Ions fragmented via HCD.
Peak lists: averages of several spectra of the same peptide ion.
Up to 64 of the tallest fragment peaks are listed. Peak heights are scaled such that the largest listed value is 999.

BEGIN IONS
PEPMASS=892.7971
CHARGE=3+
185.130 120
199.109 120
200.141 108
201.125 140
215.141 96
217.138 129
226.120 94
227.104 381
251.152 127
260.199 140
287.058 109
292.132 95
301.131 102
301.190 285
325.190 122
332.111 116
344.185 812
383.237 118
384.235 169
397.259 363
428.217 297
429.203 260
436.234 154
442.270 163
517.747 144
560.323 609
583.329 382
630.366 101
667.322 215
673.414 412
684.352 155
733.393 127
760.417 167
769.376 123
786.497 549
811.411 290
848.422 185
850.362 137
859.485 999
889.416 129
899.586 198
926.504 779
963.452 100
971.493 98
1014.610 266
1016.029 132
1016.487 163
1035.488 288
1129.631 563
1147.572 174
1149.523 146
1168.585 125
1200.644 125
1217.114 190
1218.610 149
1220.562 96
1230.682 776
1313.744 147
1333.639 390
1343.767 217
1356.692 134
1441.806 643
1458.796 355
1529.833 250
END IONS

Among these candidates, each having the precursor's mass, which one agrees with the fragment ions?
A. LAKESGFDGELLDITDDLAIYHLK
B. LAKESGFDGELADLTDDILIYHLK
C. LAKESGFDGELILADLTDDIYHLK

Answer: B
b and y ions with a match: 11 for A, 22 for B and 11 for C.

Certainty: 0.99
Assigned peaks: b(2) 185.130, int(AK) 200.141, int(LT) 215.141, int(HL) 251.152, y(2) 260.199, int(SGF) 292.132, int(YH) 301.131, int(TDD) 332.111, y(3) 397.259, int(ELAD) 429.203, b(4) 442.270, b(10)²⁺ 517.747, y(4) 560.323, b(13)²⁺ 667.322, y(5) 673.414, b(7) 733.393, y(6) 786.497, b(8) 848.422, b(17)²⁺ 889.416, y(7) 899.586, y(8) 1014.610, y(9) 1129.631, b(11) 1147.572, b(12) 1218.610, y(10) 1230.682, b(13) 1333.639, y(11) 1343.767, y(12) 1458.796, y(13) 1529.833